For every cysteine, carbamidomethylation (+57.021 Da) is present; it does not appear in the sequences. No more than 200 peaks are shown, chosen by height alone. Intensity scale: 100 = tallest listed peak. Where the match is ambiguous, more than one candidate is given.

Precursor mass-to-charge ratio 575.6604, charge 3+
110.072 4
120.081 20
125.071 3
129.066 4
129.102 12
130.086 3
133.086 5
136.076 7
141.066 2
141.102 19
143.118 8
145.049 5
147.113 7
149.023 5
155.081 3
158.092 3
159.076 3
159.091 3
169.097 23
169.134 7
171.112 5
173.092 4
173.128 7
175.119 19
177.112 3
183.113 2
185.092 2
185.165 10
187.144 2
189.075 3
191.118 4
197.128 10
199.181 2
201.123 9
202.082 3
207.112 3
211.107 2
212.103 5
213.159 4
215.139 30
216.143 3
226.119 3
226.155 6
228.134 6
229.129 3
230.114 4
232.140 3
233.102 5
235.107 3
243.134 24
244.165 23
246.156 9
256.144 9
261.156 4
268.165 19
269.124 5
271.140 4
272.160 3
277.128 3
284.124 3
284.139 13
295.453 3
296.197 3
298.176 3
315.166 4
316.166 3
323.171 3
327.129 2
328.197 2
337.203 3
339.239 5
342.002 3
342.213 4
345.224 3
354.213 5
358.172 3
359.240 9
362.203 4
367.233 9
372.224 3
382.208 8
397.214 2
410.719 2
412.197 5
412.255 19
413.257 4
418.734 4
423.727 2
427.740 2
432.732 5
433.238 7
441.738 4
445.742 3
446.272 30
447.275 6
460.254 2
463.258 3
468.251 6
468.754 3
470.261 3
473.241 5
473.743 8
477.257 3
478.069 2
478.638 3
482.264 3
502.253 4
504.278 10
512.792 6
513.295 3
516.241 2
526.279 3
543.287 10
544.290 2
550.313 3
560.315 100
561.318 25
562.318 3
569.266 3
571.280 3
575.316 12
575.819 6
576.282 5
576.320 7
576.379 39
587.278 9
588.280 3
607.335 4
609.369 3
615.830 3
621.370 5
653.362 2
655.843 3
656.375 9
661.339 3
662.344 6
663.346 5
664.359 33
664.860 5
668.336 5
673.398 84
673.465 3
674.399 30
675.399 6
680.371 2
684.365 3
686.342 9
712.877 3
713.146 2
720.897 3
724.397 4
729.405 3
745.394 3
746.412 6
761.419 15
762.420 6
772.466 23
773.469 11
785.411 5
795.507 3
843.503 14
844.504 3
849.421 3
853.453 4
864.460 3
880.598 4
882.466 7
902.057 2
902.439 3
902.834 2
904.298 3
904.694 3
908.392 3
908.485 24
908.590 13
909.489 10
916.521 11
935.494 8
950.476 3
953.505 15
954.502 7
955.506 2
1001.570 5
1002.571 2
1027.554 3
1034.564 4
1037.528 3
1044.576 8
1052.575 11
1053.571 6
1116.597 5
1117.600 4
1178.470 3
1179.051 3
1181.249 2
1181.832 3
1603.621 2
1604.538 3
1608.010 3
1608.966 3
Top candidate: APVVK(+114.04)DGTAVINSLAR (prob. 0.99)
Chemical formula: C74H129N23O24 | Theoretical neutral mass: 1723.9581 Da | Matched intensity: 50% | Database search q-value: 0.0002 | Measured neutral mass: 1723.959 Da
Annotated peaks: int GT-H2O (141.066), a2 (141.102), int AV-CO (143.118), int TA-H2O (155.081), y1-NH3 (158.092), int GT (159.076), b2 (169.097), int PV-CO (169.134), int AV (171.112), int TA (173.092), int SL-CO (173.128), y1 (175.119), int SL-H2O (183.113), int VI-CO (185.165), int PV (197.128), int SL (201.123), int NS (202.082), int GTA-H2O (212.103), int VI (213.159), int IN (228.134), y2-NH3 (229.129), int GTA (230.114), y2 (246.156), b3 (268.165), int TAV (272.160), int PVV (296.197), int INS (315.166), y6-H2O++ (328.197), y6++ (337.203), a4 (339.239), y3-NH3 (342.213), int K(+114.04)D (358.172), y3 (359.240), b4 (367.233), b7-H2O++ (382.208), b8-H2O++ (432.732), b8++ (441.738), y4 (446.272), y4 isotope (447.275), b9-H2O++ (468.251), b9-H2O++ isotope (468.754), b9++ (477.257), int K(+114.04)DGT (516.241), y5-NH3 (543.287), y5-NH3 isotope (544.290), y5 (560.315), y5 isotope (561.318), y5 2nd isotope (562.318), b5 (609.369), int PVVK(+114.04)D (653.362), y6-NH3 (656.375), y6 (673.398), y6 isotope (674.399), y6 2nd isotope (675.399), y13-NH3++ (720.897), b6 (724.397), y13++ (729.405), y7 (772.466), y7 isotope (773.469), y8 (843.503), y8 isotope (844.504), b8-H2O (864.460), b8 (882.466), b9-H2O (935.494), b9 (953.505), b9 isotope (954.502), b9 2nd isotope (955.506), y10 (1001.570), y10 isotope (1002.571), b10-H2O (1034.564), b10 (1052.575), b10 isotope (1053.571), y11 (1116.597), y11 isotope (1117.600)

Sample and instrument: The origin of the sample is Phaffia rhodozyma. The sample: strain: CBS 6938; genotype: wild type; material: cells; time: 12 h culture; extract: K-ε-GG ubiquitin remnant peptide enrichment. Digestion of the proteins employed trypsin. MS/MS on Q Exactive HF-X, fragmentation by HCD.